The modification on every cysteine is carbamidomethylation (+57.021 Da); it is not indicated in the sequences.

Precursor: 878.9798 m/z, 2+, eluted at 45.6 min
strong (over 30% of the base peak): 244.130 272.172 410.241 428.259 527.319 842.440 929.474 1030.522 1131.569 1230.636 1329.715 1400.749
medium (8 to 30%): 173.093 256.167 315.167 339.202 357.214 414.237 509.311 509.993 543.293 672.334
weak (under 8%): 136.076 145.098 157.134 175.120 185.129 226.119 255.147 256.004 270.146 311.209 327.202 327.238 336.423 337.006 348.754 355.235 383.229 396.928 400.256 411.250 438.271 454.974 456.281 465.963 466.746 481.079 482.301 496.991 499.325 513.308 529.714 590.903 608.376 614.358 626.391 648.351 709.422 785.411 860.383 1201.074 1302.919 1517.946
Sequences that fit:
  TAALAVVTTSGLEDGVPR (prob. 0.99)
Mass error: +4.8 ppm | Explained intensity: 69% | Protein: Intraflagellar transport protein 57 homolog (IFT57, Q9NWB7) | Organism: Homo sapiens
Fragment ions: 145.10 (a2), 157.13 (int. AL-28), 173.09 (b2), 175.12 (y1), 185.13 (int. AL), 226.12 (b3-18), 244.13 (b3), 255.15 (y2-17), 256.17 (int. AAL), 272.17 (y2), 327.20 (int. AALA), 339.20 (b4-18), 355.24 (int. ALAV), 357.21 (b4), 410.24 (b5-18), 499.33 (a6), 509.31 (b6-18), 527.32 (b6), 543.29 (y5), 608.38 (b7-18), 626.39 (b7), 672.33 (y6), 709.42 (b8-18), 785.41 (y7), 842.44 (y8), 929.47 (y9), 1030.52 (y10), 1131.57 (y11), 1230.64 (y12), 1400.75 (y14)

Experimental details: The sample was obtained from Homo sapiens. Enzymatic digestion was performed using trypsin. The peptide ions were fragmented by HCD.